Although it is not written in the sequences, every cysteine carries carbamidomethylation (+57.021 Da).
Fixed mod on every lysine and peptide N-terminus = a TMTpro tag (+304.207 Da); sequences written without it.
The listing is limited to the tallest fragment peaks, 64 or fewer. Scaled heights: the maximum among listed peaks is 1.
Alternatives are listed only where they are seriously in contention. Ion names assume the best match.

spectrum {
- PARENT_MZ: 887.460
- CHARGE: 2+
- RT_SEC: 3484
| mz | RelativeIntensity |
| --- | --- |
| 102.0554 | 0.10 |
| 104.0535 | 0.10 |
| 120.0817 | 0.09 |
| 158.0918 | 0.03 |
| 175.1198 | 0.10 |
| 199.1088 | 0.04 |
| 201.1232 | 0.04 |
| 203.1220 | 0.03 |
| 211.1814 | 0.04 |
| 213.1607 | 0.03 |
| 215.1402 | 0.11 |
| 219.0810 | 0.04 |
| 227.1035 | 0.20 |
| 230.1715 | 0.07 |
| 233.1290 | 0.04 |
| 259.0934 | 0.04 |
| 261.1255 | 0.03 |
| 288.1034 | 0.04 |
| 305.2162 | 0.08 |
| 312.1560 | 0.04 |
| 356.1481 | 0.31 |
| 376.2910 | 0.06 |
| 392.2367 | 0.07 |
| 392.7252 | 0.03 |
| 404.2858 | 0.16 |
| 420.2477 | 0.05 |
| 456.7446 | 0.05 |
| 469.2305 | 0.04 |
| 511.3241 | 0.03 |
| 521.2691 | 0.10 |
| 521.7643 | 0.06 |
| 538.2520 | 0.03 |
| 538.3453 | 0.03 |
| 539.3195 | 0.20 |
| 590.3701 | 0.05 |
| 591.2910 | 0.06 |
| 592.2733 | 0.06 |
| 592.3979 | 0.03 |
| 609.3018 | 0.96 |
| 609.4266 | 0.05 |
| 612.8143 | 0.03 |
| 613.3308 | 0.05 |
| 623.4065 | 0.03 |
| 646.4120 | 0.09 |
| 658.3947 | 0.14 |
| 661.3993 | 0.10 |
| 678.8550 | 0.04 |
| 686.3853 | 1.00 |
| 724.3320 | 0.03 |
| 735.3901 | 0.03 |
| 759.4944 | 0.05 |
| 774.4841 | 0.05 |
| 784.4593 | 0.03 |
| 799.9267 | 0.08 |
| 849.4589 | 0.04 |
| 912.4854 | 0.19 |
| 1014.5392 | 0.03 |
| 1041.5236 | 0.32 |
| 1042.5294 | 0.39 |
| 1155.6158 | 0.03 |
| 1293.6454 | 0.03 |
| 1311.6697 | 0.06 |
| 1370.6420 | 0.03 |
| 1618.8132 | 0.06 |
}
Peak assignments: 102.0554: immonium E, 120.0817: immonium F, 158.0918: y1-NH3, 175.1198: y1, 305.2162: cleaved tag, 376.2910: a1, 404.2858: b1, 590.3701: b2, 591.2910: y5-H2O, 592.2733: y5-NH3, 609.3018: y5, 661.3993: b3, 724.3320: y6, 774.4841: b4, 1370.6420: y11
Rank 1: VWALFEDPYSSR
Posterior probability: 99%
Runners-up: -
Molecular formula: C77[13C]7H121N17[15N]2O23; Bond coverage: 7 of 11; Protein's organism: Mus musculus; Precursor neutral mass: 1772.905 Da

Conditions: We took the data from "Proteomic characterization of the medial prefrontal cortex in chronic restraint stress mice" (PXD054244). Origin (species): Mus musculus. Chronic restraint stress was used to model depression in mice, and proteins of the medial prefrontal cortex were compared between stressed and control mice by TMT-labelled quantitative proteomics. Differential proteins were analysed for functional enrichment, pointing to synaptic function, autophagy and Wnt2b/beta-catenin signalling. Sample conditions: material: medial prefrontal cortex. Protease for the digest: trypsin. Run on Orbitrap Fusion Lumos.